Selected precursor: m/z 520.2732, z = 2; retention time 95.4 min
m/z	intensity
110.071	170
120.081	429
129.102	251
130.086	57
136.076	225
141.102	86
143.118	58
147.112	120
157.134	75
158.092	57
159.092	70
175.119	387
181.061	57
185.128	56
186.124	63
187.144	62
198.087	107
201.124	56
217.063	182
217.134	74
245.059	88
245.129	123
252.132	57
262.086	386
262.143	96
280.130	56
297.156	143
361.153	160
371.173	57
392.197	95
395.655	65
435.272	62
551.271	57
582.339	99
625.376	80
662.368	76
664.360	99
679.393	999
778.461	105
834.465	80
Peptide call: M[+15.9949]NVPFFLR, 99%
Elemental formula: C49H74N12O11S | Monoisotopic mass: 1038.5321 Da | Error: -0.2 ppm | Matched intensity: 60% | Bonds covered: 5 of 7 | Source protein: Phosphoserine aminotransferase (serC, Q1LQH5) | Protein positions: 323-330 | Precursor neutral mass: 1038.532 Da | Order taken from the database: M1-N2, F6-L7
Peaks accounted for:
y1 +R 175.119
y3 +FL 435.272
y4 +F 582.339
y5 +P 679.393
y6 +V 778.461
b2 +M[+15.9949]N 262.086
b3 +V 361.153
y1-17 158.092
y5-17 662.368
b2-64 198.087
b2-17 245.059
b3-64 297.156
internal PF-28 217.134
internal PF 245.129
internal PFF 392.197
Imm-F 120.081

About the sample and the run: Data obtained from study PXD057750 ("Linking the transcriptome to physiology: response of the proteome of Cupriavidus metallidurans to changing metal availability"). Taxon: Cupriavidus metallidurans CH34. Recorded for this sample: medium: Tris-buffered mineral salt medium with sodium gluconate. Protease: trypsin. The fragmentation method was HCD, and the measurements were made on Orbitrap Exploris 480.